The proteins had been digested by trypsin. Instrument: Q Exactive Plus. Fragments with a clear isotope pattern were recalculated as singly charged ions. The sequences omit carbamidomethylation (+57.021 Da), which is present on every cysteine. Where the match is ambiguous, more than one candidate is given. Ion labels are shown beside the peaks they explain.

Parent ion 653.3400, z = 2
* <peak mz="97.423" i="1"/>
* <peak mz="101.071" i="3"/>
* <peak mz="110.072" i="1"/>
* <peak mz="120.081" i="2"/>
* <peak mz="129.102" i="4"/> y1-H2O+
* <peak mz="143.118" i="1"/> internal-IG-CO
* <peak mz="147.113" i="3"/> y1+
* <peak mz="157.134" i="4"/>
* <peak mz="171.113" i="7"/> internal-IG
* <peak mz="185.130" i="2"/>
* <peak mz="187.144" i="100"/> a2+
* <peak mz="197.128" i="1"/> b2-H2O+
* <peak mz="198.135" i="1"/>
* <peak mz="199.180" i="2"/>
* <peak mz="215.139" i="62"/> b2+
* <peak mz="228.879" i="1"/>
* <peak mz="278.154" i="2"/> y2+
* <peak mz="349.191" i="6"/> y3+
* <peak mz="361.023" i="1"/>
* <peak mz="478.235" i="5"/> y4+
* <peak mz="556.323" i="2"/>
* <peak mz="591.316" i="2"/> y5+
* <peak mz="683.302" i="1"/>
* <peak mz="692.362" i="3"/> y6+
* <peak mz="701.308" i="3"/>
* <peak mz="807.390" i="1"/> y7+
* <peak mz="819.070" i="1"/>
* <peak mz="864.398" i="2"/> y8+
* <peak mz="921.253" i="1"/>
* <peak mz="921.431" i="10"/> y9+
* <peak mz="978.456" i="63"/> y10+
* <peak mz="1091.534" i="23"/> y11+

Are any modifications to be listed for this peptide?
No modification to report.

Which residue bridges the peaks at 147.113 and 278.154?
Observed difference: 131.041. Matching residue: methionine (M). Residue mass: 131.040.

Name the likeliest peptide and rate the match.
1. TLIGGGDTLEAMK - 0.99

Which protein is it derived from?
Phosphoglycerate kinase (pgk, A0A060HG26), residues 353 to 365.

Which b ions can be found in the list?
b2.